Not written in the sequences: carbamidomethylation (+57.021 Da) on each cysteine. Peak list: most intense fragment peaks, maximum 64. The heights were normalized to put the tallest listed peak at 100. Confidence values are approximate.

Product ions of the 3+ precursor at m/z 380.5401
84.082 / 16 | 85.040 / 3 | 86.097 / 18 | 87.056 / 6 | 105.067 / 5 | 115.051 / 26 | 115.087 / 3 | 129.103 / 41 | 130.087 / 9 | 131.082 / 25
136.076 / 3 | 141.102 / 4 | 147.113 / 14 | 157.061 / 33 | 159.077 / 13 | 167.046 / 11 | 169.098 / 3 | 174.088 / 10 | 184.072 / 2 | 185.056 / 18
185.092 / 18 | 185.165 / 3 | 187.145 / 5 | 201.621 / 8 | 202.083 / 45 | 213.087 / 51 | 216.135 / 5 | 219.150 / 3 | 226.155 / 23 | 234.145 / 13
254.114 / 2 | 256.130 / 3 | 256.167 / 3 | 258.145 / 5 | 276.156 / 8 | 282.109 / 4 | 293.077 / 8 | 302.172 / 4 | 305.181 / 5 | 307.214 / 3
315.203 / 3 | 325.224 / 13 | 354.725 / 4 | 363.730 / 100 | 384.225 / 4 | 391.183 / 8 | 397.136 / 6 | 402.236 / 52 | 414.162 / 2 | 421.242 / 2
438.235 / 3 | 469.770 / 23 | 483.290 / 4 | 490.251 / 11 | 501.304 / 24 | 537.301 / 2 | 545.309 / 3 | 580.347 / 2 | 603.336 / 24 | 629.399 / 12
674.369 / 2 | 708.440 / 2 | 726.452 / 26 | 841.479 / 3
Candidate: SNPDPKVPASK
Reliability: near certain
Modified residues: none
Theoretical neutral mass: 1138.5982 Da
Precursor mass error: +0.2 ppm
Bond coverage: 9 of 10
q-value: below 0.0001
Taxon: Mus musculus
Measured neutral mass: 1138.598 Da
Explained peaks:
84.082 / 16 "imm K-NH3" | 85.040 / 3 "?" | 86.097 / 18 "?" | 87.056 / 6 "imm N" | 105.067 / 5 "?" | 115.051 / 26 "?" | 115.087 / 3 "?" | 129.103 / 41 "y1-H2O" | 130.087 / 9 "y1-NH3" | 131.082 / 25 "?"
136.076 / 3 "?" | 141.102 / 4 "int(PA-CO)" | 147.113 / 14 "y1" | 157.061 / 33 "?" | 159.077 / 13 "?" | 167.046 / 11 "?" | 169.098 / 3 "int(PA)" | 174.088 / 10 "a2" | 184.072 / 2 "b2-H2O" | 185.056 / 18 "b2-NH3"
185.092 / 18 "int(PD-CO)" | 185.165 / 3 "?" | 187.145 / 5 "?" | 201.621 / 8 "y4 2+" | 202.083 / 45 "b2" | 213.087 / 51 "int(PD)" | 216.135 / 5 "y2-H2O" | 219.150 / 3 "?" | 226.155 / 23 "int(PK)" | 234.145 / 13 "y2"
254.114 / 2 "?" | 256.130 / 3 "int(PAS)" | 256.167 / 3 "?" | 258.145 / 5 "?" | 276.156 / 8 "?" | 282.109 / 4 "b3-NH3" | 293.077 / 8 "?" | 302.172 / 4 "?" | 305.181 / 5 "y3" | 307.214 / 3 "?"
315.203 / 3 "y6 2+" | 325.224 / 13 "int(PKV)" | 354.725 / 4 "y7-H2O 2+" | 363.730 / 100 "y7 2+" | 384.225 / 4 "y4-H2O" | 391.183 / 8 "?" | 397.136 / 6 "b4-NH3" | 402.236 / 52 "y4" | 414.162 / 2 "b4" | 421.242 / 2 "y8 2+"
438.235 / 3 "int(PDPK)" | 469.770 / 23 "y9 2+" | 483.290 / 4 "y5-H2O" | 490.251 / 11 "?" | 501.304 / 24 "y5" | 537.301 / 2 "int(PDPKV)" | 545.309 / 3 "?" | 580.347 / 2 "int(PKVPAS)" | 603.336 / 24 "?" | 629.399 / 12 "y6"
674.369 / 2 "?" | 708.440 / 2 "y7-H2O" | 726.452 / 26 "y7" | 841.479 / 3 "y8"
Probable second peptide in the scan: SALVDEK [z=2] - b2 (159.077) | y2 (276.156) | y3 (391.183) | y4 (490.251) | y5 (603.336) | y6 (674.369)

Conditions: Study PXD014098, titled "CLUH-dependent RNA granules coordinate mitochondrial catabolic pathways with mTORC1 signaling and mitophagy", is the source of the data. Sample source (organism): Mus musculus. Digestion enzyme: trypsin. How were the spectra acquired? On Q Exactive, using HCD.